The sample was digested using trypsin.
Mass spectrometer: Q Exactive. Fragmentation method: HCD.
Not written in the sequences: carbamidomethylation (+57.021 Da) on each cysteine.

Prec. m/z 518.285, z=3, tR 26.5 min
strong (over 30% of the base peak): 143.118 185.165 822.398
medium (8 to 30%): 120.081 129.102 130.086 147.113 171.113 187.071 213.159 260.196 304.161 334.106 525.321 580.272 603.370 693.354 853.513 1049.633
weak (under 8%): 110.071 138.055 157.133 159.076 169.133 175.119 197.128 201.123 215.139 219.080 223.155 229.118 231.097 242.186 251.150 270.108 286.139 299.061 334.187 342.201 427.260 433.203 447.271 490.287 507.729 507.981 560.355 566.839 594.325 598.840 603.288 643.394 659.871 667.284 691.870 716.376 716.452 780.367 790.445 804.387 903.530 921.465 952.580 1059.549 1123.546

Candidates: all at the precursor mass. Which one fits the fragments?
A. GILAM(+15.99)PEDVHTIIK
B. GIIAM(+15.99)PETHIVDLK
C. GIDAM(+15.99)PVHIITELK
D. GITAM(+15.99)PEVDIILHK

Choose C, GIDAM(+15.99)PVHIITELK.

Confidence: almost certain
Marked peaks:
ion	m/z
y1	147.11
y2	260.20
y4	490.29
y5	603.37
y6	716.45
y7	853.51
y7^2+	427.26
y8	952.58
y9	1049.63
y9^2+	525.32
y10^2+	598.84
y12^2+	691.87
b2	171.11
b3	286.14
y1-H2O	129.10
y1-NH3	130.09
y2-H2O	242.19
y10-CH4SO^2+	566.84
y12-CH4SO^2+	659.87
a2	143.12
int DA-CO	159.08
int PV-CO	169.13
int DA	187.07
int PV	197.13
int ID-CO	201.12
int IT	215.14
int AM(+15.99)	219.08
int HI-CO	223.16
int ID	229.12
int TE	231.10
int HI	251.15
int DAM(+15.99)	334.11
int PVH	334.19
int PVHI	447.27
int PVHII	560.36
imm(H)	110.07